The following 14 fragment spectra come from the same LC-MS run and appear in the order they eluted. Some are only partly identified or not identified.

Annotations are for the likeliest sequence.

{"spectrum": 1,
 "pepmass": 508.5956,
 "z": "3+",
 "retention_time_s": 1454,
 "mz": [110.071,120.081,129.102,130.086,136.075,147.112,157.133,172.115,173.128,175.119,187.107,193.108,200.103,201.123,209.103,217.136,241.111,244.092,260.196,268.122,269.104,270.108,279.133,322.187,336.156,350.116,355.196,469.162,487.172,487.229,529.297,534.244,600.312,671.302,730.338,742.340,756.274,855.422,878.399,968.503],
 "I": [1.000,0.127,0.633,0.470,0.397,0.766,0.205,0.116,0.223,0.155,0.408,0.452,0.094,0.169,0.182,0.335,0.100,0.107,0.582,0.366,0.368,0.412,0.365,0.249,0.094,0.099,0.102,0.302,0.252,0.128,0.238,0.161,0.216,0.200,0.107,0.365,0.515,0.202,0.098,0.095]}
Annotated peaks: 175.119 (y(1) +R); 534.244 (y(4) +C[Carbamidomethyl]QA); 671.302 (y(5) +H); 336.156 (y(5)++); 742.340 (y(6) +A); 855.422 (y(7) +I); 968.503 (y(8) +L); 157.133 (a(2)); 322.187 (int. IAH); 110.071 (imm(H))
Proposed sequence: LAQNELIAHC[Carbamidomethyl]QAR (confidence 0.98)
Formula: C63H106N22O20S
Cleavages seen: 6 of 12
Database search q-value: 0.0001
From protein: Aldo-keto reductase family 1 member A1 (AKR1A1, P14550)
Organism: Homo sapiens

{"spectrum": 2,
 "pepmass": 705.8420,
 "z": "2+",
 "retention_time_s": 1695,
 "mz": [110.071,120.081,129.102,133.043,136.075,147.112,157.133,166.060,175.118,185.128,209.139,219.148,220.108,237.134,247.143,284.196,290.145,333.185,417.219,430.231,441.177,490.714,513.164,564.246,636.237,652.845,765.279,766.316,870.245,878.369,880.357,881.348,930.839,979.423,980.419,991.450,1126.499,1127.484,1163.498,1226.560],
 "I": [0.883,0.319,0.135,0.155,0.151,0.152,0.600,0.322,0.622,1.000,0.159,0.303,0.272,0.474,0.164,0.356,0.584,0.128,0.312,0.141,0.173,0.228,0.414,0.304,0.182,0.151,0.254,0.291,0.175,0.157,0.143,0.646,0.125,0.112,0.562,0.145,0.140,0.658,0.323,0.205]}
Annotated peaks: 175.118 (y(1) +R); 417.219 (y(3) +NQ); 766.316 (y(6) +N[Ammonia-loss]HD); 881.348 (y(7) +D); 441.177 (y(7)++); 980.419 (y(8) +V); 490.714 (y(8)++); 1127.484 (y(9) +F); 564.246 (y(9)++); 1226.560 (y(10) +V); 185.128 (b(2) +AL); 284.196 (b(3) +V); 157.133 (a(2)); 219.148 (int. VF-CO); 247.143 (int. VF); 110.071 (imm(H)); 120.081 (imm(F))
Proposed sequence: ALVFVDN[Ammonia-loss]HDNQR (confidence 0.70)

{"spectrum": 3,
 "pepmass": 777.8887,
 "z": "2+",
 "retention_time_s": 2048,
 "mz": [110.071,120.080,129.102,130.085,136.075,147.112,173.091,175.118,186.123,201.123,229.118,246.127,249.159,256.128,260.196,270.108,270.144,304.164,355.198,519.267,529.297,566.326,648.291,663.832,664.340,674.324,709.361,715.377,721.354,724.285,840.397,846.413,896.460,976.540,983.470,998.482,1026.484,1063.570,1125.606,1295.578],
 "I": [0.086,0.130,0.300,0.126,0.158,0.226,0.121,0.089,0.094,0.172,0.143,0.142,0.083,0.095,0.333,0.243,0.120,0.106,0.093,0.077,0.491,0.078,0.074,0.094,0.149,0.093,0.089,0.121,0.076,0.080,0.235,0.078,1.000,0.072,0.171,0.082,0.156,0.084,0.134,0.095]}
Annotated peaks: 147.112 (y(1) +K); 260.196 (y(2) +I); 529.297 (y(5) +PGD); 715.377 (y(6) +W); 846.413 (y(7) +M); 983.470 (y(8) +H); 663.832 (y(11)++ +ASK[Carbamidomethyl]); 721.354 (y(12)++ +D); 229.118 (b(2) +LD); 709.361 (b(6)); 840.397 (b(7) +M); 1026.484 (b(8) +W); 1295.578 (b(11) +PGD); 648.291 (b(11)++); 129.102 (y(1)-H2O); 130.085 (y(1)-NH3); 201.123 (a(2)); 998.482 (a(8)); 270.108 (int. PGD); 110.071 (imm(H))
Proposed sequence: LDASK[Carbamidomethyl]HMWPGDIK (confidence 0.35) or IDASK[Carbamidomethyl]HMWPGDIK (confidence 0.35)
The sequence fits with Ile and with Leu.

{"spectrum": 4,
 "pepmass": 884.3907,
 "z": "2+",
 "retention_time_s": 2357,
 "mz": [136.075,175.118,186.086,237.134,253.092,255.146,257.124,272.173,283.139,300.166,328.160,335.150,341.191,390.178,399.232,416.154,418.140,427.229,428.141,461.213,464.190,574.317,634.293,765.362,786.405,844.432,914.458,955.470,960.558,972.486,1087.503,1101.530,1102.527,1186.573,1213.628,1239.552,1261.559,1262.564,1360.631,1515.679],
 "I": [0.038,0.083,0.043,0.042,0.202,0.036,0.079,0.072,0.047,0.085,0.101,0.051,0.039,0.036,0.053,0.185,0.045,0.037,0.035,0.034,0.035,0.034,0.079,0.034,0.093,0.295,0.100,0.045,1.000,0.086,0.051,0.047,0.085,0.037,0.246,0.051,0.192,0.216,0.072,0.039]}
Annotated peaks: 341.191 (y(3) +HGK); 1239.552 (y(10)); 1515.679 (y(12) +YI); 253.092 (b(2) +DH); 416.154 (b(3) +Y); 136.075 (imm(Y))
Proposed sequence: DHYIFYC[Carbamidomethyl]EGELHGK (confidence 0.55)

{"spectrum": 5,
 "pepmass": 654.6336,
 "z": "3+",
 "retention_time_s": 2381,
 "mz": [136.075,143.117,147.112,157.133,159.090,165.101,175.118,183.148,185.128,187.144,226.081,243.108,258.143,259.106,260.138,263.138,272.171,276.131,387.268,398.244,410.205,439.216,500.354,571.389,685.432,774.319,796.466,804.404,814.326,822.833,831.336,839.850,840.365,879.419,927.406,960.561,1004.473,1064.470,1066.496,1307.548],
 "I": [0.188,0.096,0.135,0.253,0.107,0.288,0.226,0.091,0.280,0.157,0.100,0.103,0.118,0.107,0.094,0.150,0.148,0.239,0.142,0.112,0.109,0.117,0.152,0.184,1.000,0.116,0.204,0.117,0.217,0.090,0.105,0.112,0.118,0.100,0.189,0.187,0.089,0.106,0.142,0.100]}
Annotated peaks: 147.112 (y(1) +K); 439.216 (y(3) +YE); 814.326 (y(6) +MED); 927.406 (y(7) +L); 1064.470 (y(8) +H); 1307.548 (y(10) +NE); 839.850 (y(13)++ +NQE); 185.128 (b(2) +LA); 398.244 (b(4) +VN); 258.143 (y(2)-H2O); 774.319 (y(12)-NH3++); 831.336 (y(13)-NH3++); 157.133 (a(2)); 136.075 (imm(Y))
Proposed sequence: LAVNQENEHLMEDYEK (confidence 0.99)
Formula: C83H128N22O31S
Cleavages seen: 9 of 15
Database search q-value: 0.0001
From protein: Alpha-actinin-4 (ACTN4, O43707)
Organism: Homo sapiens

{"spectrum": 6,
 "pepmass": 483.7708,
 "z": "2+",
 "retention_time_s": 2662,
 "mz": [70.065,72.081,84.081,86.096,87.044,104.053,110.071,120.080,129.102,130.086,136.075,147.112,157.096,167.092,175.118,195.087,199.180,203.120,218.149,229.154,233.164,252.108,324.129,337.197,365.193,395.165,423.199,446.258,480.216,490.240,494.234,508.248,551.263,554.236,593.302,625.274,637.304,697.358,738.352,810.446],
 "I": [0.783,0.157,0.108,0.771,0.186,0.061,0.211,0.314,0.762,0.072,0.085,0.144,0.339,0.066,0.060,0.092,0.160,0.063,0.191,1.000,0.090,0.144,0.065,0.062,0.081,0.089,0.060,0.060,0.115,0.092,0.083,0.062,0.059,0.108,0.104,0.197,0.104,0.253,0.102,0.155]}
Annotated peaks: 147.112 (y(1) +K); 218.149 (y(2) +A); 446.258 (y(4) +LD); 697.358 (y(7) +GGH); 810.446 (y(8) +L); 157.096 (b(1) +[Carbamyl]-I); 130.086 (y(1)-NH3); 129.102 (a(1)); 252.108 (int. GGH); 365.193 (int. LGGH); 423.199 (int. GHLD); 84.081 (imm(K-NH3)); 86.096 (imm(L/I)); 110.071 (imm(H))
Proposed sequence: [Carbamyl]-ILGGHLDAK (confidence 0.90)
Formula: C42H71N13O13
Cleavages seen: 5 of 8
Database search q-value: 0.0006

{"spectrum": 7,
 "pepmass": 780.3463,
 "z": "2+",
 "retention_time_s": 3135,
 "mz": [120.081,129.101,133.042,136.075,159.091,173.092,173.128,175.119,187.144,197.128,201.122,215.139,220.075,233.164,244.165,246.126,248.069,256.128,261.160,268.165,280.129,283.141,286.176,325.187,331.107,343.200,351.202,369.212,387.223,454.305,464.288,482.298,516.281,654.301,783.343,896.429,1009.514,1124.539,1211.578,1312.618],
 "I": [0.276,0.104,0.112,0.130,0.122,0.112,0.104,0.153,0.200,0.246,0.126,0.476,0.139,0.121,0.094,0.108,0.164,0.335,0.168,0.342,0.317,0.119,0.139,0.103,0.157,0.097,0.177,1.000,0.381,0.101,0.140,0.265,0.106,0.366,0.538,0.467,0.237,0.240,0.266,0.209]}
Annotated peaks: 175.119 (y(1) +R); 654.301 (y(5)); 783.343 (y(6) +E); 896.429 (y(7) +L); 1009.514 (y(8) +L); 1124.539 (y(9) +S[Formyl]); 1211.578 (y(10) +S); 1312.618 (y(11) +T); 248.069 (b(2) +C[Carbamidomethyl]S); 331.107 (b(3)-H2O); 133.042 (a(1)); 220.075 (a(2)); 120.081 (imm(F))
Proposed sequence: C[Carbamidomethyl]STSS[Formyl]LLEAC[Carbamidomethyl]TFR (confidence 0.90)
Formula: C63H102N18O24S2
Cleavages seen: 8 of 12
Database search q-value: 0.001
From protein: Serotransferrin (TF, P02787)
Organism: Homo sapiens

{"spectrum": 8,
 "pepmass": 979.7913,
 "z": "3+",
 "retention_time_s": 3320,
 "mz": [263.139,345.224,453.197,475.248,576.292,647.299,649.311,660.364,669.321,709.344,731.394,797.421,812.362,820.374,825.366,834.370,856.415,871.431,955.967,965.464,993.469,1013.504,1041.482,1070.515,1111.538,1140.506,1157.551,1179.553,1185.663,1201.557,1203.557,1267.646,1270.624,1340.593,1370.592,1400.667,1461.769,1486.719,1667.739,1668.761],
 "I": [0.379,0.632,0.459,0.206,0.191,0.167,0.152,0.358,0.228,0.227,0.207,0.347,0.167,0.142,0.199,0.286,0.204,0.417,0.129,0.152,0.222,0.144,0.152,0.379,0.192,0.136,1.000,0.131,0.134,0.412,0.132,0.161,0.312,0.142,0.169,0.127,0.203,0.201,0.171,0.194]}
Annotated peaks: 345.224 (y(3) +GIR); 660.364 (y(6) +TVD); 797.421 (y(7) +H); 1013.504 (y(9) +SE); 1070.515 (y(10) +G); 1157.551 (y(11) +S); 1270.624 (y(12) +I); 1486.719 (y(14) +SE); 1041.482 (y(20)++); 709.344 (b(6)); 856.415 (b(7) +F); 993.469 (b(8) +H); 1179.553 (b(9) +W); 647.299 (b(11)++ +GG); 1667.739 (b(15)); 834.370 (b(15)++); 1140.506 (y(11)-NH3); 825.366 (b(15)-H2O++)
Proposed sequence: IAQQMHFHWGGASSEISGSEHTVDGIR (confidence 0.99)
Formula: C126H189N39O41S
Cleavages seen: 13 of 26
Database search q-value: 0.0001
From protein: Carbonic anhydrase 6 (CA6, P23280)
Organism: Homo sapiens

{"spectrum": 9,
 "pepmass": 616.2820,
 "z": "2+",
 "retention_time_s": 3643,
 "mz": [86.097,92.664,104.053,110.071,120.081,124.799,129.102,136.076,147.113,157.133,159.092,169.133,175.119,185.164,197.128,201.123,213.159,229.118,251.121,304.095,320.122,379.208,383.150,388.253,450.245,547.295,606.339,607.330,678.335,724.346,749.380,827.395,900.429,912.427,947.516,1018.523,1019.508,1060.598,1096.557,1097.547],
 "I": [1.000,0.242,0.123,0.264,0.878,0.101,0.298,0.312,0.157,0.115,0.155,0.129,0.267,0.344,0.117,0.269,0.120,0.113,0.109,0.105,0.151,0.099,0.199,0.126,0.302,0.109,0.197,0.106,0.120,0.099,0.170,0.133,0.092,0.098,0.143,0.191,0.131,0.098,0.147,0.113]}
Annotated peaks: 175.119 (y(1) +R); 547.295 (y(4) +SWV); 678.335 (y(5) +M); 749.380 (y(6) +A); 912.427 (y(7) +Y); 320.122 (b(3) +FGD); 104.053 (imm(M)); 120.081 (imm(F)); 136.076 (imm(Y)); 159.092 (imm(W))
Proposed sequence: FGDYAMSWVR (confidence 0.90)
Formula: C57H78N14O15S
Cleavages seen: 5 of 9
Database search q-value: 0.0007
From protein: Immunoglobulin heavy variable 3-49 (IGHV3-49, A0A0A0MS15)
Organism: Homo sapiens

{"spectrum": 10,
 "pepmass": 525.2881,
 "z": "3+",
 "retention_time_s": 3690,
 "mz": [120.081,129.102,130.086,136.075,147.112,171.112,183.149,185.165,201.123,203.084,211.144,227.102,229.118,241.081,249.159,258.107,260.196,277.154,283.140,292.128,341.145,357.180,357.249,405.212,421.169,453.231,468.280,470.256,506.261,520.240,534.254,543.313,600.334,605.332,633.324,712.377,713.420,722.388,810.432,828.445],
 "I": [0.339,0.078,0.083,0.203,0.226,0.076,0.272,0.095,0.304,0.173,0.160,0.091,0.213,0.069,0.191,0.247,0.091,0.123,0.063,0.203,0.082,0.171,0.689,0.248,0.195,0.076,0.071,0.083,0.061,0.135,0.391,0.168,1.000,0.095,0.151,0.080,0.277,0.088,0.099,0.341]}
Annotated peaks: 147.112 (y(1) +K); 260.196 (y(2) +I); 357.249 (y(3) +P); 543.313 (y(5) +GE); 600.334 (y(6) +G); 713.420 (y(7) +L); 828.445 (y(8) +D); 277.154 (b(2) +IY); 405.212 (b(3) +Q); 534.254 (b(4) +E); 633.324 (b(5) +V); 129.102 (y(1)-H2O); 130.086 (y(1)-NH3); 468.280 (y(4)-H2O); 810.432 (y(8)-H2O); 249.159 (a(2)); 506.261 (a(4)); 605.332 (a(5)); 171.112 (int. LG); 183.149 (int. PI-CO); 201.123 (int. EV-CO); 211.144 (int. PI); 227.102 (int. EP); 229.118 (int. EV); 258.107 (int. QE); 292.128 (int. YQ); 341.145 (int. GGEP); 421.169 (int. YQE); 470.256 (int. QEVI); 520.240 (int. YQEV); 136.075 (imm(Y))
Proposed sequence: IYQEVIDLGGEPIK (confidence 0.99)
Formula: C72H116N16O23
Cleavages seen: 11 of 13
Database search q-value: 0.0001

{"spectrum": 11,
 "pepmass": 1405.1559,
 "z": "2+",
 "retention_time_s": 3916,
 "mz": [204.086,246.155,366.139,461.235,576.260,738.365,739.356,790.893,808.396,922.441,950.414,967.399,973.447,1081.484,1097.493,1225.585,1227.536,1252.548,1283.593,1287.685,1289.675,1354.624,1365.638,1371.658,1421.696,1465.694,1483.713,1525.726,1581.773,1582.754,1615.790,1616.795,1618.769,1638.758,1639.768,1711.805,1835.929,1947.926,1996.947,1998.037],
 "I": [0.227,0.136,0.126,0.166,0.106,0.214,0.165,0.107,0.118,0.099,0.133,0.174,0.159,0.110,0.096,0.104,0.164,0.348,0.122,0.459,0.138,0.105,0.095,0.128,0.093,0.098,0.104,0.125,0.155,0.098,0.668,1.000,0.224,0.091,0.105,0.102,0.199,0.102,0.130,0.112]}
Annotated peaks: 461.235 (y(4)); 576.260 (y(5) +D); 967.399 (y(8) +NNY); 1227.536 (y(10) +FL); 1525.726 (y(13) +AQV); 1711.805 (y(15) +SV); 1225.585 (y(21)++); 950.414 (b(8)); 1097.493 (b(9) +F); 1283.593 (b(11) +SV); 1354.624 (b(12) +A); 1581.773 (b(14) +QV); 1465.694 (b(13)-NH3)
Proposed sequence: TQEPTQQHFSVAQVFLNNYDAENK picked at isotope +1 (confidence 0.85)
Formula: C123H182N34O42
Cleavages seen: 9 of 23
From protein: Myeloblastin (PRTN3, P24158)
Organism: Homo sapiens

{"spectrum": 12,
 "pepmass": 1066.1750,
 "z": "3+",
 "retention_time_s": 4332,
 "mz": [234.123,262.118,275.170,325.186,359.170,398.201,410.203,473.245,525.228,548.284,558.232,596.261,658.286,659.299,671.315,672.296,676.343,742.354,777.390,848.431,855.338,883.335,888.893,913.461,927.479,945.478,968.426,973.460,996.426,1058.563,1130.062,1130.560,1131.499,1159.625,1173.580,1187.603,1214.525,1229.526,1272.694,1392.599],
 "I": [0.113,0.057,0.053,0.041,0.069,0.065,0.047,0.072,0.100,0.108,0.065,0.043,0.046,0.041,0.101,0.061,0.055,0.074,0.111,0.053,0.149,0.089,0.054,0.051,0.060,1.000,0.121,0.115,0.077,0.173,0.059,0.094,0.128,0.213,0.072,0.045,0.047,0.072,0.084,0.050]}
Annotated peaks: no assignments
Proposed sequence: unknown

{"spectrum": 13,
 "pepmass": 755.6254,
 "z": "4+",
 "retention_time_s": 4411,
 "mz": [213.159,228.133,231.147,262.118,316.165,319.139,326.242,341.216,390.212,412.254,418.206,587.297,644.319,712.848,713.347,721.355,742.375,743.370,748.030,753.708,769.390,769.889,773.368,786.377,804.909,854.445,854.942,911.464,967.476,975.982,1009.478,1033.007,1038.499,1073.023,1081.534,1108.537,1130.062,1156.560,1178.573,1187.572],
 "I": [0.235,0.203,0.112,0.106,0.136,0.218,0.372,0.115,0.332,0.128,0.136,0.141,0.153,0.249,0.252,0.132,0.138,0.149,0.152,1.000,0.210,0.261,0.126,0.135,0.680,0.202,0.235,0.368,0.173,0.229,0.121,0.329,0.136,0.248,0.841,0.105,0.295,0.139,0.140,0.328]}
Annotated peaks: 773.368 (y(5)); 587.297 (y(8)++ +PFR); 644.319 (y(9)++ +N); 262.118 (b(3) +GFG); 319.139 (b(4) +G); 418.206 (b(5) +V); 911.464 (y(6)-H2O); 1156.560 (y(8)-NH3); 390.212 (a(5))
Proposed sequence: GFGGVQVSPPN[Deamidated]ENVAIYNPFRPWWER picked at isotope +2 (confidence 0.20) or GFGGVQVSPPNEN[Deamidated]VAIYNPFRPWWER picked at isotope +2 (confidence 0.20) or GFGGVQVSPPNENVAIYNPFRPWWER picked at isotope +3 (confidence 0.10) or GFGGVQ[Deamidated]VSPPNENVAIYNPFRPWWER picked at isotope +2 (confidence 0.05)
Either deamidation, or the instrument picked a heavier isotope.

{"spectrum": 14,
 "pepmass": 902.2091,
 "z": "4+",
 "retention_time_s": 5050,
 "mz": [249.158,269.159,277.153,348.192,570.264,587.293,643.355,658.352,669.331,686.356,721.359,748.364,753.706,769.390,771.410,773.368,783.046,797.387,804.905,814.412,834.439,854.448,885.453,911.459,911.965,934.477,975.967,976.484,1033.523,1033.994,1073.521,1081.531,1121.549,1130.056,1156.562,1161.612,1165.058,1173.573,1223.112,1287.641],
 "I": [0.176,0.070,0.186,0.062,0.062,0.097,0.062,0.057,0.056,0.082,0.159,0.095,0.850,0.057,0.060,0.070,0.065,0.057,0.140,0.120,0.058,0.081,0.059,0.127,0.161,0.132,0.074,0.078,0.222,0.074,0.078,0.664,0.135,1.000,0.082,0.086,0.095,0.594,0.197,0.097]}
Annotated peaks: 773.368 (y(5)); 1173.573 (y(8) +PFR); 587.293 (y(8)++); 1287.641 (y(9) +N); 769.390 (y(11)++ +IH); 804.905 (y(12)++ +A); 854.448 (y(13)++ +V); 911.459 (y(14)++ +N); 975.967 (y(15)++ +E); 1081.531 (y(17)++ +PN); 721.359 (y(17)+++); 1130.056 (y(18)++ +P); 753.706 (y(18)+++); 1223.112 (y(20)++ +VS); 277.153 (b(2) +YL); 348.192 (b(3) +A); 934.477 (b(9)); 1033.523 (b(10) +V); 1161.612 (b(11) +Q); 771.410 (b(15)++); 1156.562 (y(8)-NH3); 1121.549 (y(18)-NH3++); 1165.058 (y(19)-NH3++); 249.158 (a(2)); 269.159 (int. PK[Carbamyl]); 911.965 (y(14)++ isotope)
Proposed sequence: YLAPK[Carbamyl]GFGGVQVSPPNENVAIHNPFRPWWER (confidence 0.25)

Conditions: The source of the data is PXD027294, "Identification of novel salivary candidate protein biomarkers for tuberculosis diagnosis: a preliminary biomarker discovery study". Biological source: Homo sapiens. Conditions of this sample: material: saliva. enzyme=trypsin. These are HCD spectra acquired on Q Exactive.